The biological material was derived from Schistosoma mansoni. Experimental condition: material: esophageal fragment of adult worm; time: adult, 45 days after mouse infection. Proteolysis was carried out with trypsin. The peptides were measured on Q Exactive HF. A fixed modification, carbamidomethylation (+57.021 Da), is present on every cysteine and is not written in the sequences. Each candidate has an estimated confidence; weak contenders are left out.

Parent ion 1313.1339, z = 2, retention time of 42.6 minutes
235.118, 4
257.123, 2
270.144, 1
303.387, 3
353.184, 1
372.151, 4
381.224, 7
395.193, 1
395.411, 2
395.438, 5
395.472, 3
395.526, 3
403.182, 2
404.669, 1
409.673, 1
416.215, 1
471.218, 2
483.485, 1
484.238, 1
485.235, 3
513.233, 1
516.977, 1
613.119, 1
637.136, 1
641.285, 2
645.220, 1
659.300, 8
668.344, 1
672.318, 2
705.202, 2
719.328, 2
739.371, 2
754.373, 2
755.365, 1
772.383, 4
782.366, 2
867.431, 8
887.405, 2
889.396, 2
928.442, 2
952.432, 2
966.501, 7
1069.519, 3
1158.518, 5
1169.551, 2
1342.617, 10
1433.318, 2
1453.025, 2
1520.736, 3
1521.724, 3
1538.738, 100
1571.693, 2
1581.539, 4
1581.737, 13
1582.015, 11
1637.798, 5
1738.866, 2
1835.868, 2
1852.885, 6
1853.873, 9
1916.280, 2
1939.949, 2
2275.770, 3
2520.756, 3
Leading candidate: STVDQQIDTVPVSSSDVGAQTEPHK
Chance of being right: 99%
Close rivals: nothing close
Mods: none
Calculated monoisotopic mass: 2624.2566 Da
Mass error: -1.3 ppm
Backbone bonds with an ion: 12 of 24
From protein: RRM domain-containing protein (A0A5K4F3L3)
Position in protein: 84-108
Marked peaks: 235.118 internal PH, 257.123 internal QQ, 270.144 b3-H2O+, 372.151 internal DQQ, 381.224 y3+, 403.182 b4+, 471.218 internal VDQQ, 485.235 internal DQQI, 513.233 b5-H2O+, 641.285 b6-H2O+, 659.300 b6+, 739.371 y6+, 754.373 b7-H2O+, 755.365 b7-NH3+, 772.383 b7+, 867.431 y8+, 887.405 b8+, 966.501 y9+, 1069.519 b10-H2O+, 1169.551 y22++, 1342.617 y13+, 1520.736 y15-H2O+, 1521.724 y15-NH3+, 1538.738 y15+, 1637.798 y16+, 1738.866 y17+, 1835.868 y18-H2O+, 1853.873 y18+